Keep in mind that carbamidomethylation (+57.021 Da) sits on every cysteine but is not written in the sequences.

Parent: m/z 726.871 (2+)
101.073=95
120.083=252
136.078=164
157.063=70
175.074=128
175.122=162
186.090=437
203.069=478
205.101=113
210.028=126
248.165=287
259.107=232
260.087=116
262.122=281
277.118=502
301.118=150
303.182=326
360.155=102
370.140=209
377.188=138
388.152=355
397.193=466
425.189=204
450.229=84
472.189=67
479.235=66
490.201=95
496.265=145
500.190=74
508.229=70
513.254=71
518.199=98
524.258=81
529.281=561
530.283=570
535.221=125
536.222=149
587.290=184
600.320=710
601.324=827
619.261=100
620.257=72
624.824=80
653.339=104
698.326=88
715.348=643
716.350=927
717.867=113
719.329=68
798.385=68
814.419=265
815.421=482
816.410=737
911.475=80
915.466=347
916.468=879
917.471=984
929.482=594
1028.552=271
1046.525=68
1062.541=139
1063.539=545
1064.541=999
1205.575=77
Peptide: FGGYVLTQHSDTK
Chance of being right: 0.99
Modified residues: none; Molecular formula: C65H97N17O21; Theoretical neutral mass: 1451.7045 Da; Matched intensity: 25%; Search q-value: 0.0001; Protein's organism: Brochothrix thermosphacta; Neutral mass: 1451.727 Da; Order taken from the database: L6-T7, S10-D11, T12-K13
Ion assignments: 101.073 = Q immonium, 120.083 = F immonium, 136.078 = Y immonium, 205.101 = b2, 248.165 = y2, 262.122 = b3, 397.193 = a4, 425.189 = b4, 450.229 = y4, 496.265 = a5, 524.258 = b5, 587.290 = y5, 624.824 = y11^2, 653.339 = y12^2, 698.326 = y6-NH3, 715.348 = y6, 717.867 = prec-H2O^2, 798.385 = y7-H2O, 911.475 = y8-H2O, 929.482 = y8, 1028.552 = y9, 1205.575 = b11
Apparently also in the isolation window: SDGQFTVDAPEQR, charge 2, m/z 725.34; its peaks: 175.122 = y1, 203.069 = b2, 303.182 = y2, 388.152 = b4, 529.281 = y4, 535.221 = b5, 600.320 = y5, 814.419 = y7, 915.466 = y8, 1062.541 = y9

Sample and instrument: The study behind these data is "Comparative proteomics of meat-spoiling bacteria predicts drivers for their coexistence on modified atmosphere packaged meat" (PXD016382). Experimental condition: material: bacterial cells; medium: meat simulation medium; time: exponential growth phase. Enzyme: trypsin. Data were collected with HCD fragmentation on Q Exactive HF-X.